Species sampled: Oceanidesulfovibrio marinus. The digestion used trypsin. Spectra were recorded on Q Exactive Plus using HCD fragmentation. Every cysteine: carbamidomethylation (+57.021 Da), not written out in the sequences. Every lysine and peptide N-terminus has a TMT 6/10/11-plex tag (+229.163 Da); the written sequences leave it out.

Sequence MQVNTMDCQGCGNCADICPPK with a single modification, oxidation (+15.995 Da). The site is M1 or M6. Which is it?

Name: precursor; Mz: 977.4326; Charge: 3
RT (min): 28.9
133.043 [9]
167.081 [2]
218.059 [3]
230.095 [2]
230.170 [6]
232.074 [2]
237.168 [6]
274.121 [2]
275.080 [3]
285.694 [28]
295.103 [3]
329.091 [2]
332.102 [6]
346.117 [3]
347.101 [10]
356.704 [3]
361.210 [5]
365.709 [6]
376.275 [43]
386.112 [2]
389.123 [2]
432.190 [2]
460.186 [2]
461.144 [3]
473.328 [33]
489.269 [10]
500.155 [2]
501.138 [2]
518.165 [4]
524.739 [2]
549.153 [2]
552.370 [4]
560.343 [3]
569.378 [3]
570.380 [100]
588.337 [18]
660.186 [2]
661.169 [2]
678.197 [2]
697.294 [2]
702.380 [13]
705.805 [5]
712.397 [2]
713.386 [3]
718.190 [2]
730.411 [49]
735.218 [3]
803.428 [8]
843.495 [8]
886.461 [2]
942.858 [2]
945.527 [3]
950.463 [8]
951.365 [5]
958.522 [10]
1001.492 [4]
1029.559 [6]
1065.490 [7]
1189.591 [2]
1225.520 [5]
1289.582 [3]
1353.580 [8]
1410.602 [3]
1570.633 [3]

Supporting ion data: b2 at 489.269, b3 at 588.337 and b4 at 702.380. Fit: M6, not M1. The modified residue is M6: MQVNTM[Oxidation]DCQGCGNCADICPPK.

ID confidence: 99%
Interpreted peaks: y3 at 570.380; y4 at 730.411; y1 at 376.275; y2 at 473.328; y3^2+ at 285.694; b3 at 588.337; b4 at 702.380; y6 at 958.522; b2 at 489.269; CAD internal at 347.101; immonium C(cam) at 133.043; b9 at 1353.580; b6 at 950.463; b5 at 803.428; y5 at 843.495; b7 at 1065.490; tag ion at 230.170; y7 at 1029.559; CGN internal at 332.102; y4^2+ at 365.709; y2^2+ at 237.168; b1 at 361.210; b8 at 1225.520; y3-18 at 552.370; b7-64 at 1001.492; a3 at 560.343; GC internal at 218.059; DCQG internal at 461.144; b10 at 1410.602; b11 at 1570.633; NC internal at 275.080; y4-17 at 713.386; b9-64 at 1289.582; CQG internal at 346.117; GCGN internal at 389.123; y8 at 1189.591; CA internal at 232.074; b6-64 at 886.461; y4-18 at 712.397; IC internal at 274.121; CADI internal at 460.186